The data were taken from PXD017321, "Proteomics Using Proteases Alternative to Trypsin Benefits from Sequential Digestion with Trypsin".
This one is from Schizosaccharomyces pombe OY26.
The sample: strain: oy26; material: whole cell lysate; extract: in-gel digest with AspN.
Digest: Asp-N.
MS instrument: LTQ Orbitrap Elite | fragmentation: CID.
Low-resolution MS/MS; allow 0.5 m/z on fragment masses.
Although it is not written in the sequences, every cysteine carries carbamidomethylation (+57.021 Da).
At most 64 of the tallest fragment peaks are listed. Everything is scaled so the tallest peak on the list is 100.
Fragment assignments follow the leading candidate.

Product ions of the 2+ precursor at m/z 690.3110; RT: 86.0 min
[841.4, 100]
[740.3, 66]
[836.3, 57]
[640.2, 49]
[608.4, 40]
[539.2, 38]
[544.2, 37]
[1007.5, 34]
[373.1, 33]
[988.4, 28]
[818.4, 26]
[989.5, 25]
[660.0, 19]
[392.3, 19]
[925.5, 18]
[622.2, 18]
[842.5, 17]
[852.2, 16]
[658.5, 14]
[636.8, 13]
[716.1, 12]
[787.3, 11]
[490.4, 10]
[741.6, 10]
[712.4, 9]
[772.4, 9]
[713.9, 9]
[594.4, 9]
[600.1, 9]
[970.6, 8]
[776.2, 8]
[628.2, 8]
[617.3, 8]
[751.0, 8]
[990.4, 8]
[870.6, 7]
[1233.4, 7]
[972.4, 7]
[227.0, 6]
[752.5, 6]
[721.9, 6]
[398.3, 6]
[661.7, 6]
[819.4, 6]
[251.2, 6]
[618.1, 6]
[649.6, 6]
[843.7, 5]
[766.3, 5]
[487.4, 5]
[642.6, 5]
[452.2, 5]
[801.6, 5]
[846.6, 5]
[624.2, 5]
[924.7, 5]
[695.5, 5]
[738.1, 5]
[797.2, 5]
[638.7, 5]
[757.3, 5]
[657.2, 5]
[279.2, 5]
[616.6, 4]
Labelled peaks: 841.4 y9; 740.3 y8; 836.3 b7; 640.2 b5; 539.2 b4; 544.2 y6; 1007.5 b9; 373.1 y4; 988.4 y10; 818.4 b7-H2O; 392.3 b3; 622.2 b5-H2O; 842.5 y9 M+1; 1233.4 b11; 819.4 b7-H2O M+1; 279.2 b2
Call: DYLM(+15.99)TPVGNPEGA
ID confidence: very strong, 99%
Modifications: oxidation on M4
Elemental formula: C59H90N14O22S
Calculated mass: 1378.6075 Da
Intensity explained: 56%
Bond coverage: 7 of 12
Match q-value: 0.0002
Stretches of unproven order: D1-Y2, P6-V7, G8-N9, P10-E11, G12-A13